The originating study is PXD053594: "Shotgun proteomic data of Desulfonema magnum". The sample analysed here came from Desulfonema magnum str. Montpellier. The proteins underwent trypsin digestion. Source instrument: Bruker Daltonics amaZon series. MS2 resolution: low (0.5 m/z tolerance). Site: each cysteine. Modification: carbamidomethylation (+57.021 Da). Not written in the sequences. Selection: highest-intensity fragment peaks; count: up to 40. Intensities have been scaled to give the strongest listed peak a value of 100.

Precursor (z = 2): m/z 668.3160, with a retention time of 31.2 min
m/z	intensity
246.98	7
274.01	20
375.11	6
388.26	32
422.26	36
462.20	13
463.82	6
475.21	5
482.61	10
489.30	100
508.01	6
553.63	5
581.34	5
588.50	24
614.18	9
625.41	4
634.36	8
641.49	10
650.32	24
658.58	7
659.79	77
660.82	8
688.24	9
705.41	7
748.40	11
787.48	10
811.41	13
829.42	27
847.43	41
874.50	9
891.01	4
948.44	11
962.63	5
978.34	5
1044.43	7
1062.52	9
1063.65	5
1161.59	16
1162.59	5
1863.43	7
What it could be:
1. SSEASSQAVTNVR [99%]
PTMs: none | Elemental formula: C52H90N18O23 | Error: -18.8 ppm | Intensity explained: 67% | Cleavages seen: 8 of 12 | Protein match: Methyl-accepting chemotaxis protein signailing-domain containing protein (dnm_040700, A0A975BN90) | Protein's organism: Desulfonema magnum | Order taken from the database: E3-A4, Q7-A8, V12-R13
Peaks accounted for:
ion	m/z
y4	489.30
precursor-H2O 2+	659.79
b9	847.43
y3	388.26
b9-H2O	829.42
y5	588.50
y11 or b12	1161.59
b5	462.20
b10	948.44
b8	748.40
y7	787.48
y6-H2O	641.49
b11	1062.52
y8	874.50
b11-H2O	1044.43
y10-H2O 2+	508.01
b4	375.11
b11 M+1	1063.65
y11 2+	581.34